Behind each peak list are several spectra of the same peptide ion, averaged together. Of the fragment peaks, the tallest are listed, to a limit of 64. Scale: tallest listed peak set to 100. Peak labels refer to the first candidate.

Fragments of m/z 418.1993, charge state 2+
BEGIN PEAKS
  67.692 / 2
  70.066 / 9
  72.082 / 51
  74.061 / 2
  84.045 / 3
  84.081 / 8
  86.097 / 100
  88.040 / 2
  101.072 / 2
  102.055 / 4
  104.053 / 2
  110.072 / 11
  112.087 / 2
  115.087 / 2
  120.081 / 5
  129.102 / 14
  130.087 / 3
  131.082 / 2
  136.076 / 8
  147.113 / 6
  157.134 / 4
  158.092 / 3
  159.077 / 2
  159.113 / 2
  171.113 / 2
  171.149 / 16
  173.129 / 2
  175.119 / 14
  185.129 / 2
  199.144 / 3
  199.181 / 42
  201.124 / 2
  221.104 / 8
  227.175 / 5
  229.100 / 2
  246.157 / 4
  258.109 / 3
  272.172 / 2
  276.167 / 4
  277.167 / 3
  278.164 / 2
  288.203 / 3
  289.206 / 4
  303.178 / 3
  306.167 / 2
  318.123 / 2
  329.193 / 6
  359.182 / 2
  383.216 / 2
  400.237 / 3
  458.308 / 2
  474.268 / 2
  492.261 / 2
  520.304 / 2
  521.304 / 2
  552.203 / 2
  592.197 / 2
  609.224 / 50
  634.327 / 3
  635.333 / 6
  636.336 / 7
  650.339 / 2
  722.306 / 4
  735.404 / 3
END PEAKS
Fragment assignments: y1 +R at 175.119; y4 +GC(cam)C(cam) at 552.203; y5 +G at 609.224; y6 +I at 722.306; b2 +LI at 227.175; y1-NH3 at 158.092; y2-NH3 at 318.123; y5-NH3 at 592.197; a2 at 199.181; IG internal at 171.113; Imm-L/I at 86.097; Imm-R-NH3 at 112.087
Sequence: LIGGC(cam)C(cam)R
Conf.: 0.99
Mods: carbamidomethylation on C5 and carbamidomethylation on C6
Share of listed intensity explained: 48%
Protein's organism: Escherichia coli

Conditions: This sample is of Escherichia coli origin. Dissociation method: HCD.